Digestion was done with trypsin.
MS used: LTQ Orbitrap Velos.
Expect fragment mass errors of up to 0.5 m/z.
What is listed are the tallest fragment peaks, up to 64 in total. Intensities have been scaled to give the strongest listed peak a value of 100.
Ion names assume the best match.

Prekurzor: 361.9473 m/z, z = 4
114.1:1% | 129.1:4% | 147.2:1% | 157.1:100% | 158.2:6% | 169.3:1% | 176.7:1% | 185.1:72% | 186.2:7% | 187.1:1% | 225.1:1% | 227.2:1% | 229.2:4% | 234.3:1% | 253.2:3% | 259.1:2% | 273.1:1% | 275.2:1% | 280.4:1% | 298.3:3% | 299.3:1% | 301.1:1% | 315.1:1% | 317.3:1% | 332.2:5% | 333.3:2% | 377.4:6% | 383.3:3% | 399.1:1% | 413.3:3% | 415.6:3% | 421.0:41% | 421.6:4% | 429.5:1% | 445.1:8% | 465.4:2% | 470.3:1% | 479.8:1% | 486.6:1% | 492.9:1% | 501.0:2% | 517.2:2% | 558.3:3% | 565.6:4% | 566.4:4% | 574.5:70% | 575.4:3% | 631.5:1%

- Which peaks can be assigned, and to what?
  157.1 is a2, 185.1 is b2, 574.5 is y11^2, 421.0 is y12^3, 332.2 is y4, 129.1 is y1-18, 298.3 is b3, 413.3 is b4

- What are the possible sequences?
  1. LAIDGQQHHLGGAK | 0.99

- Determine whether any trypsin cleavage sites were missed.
  Zero missed sites.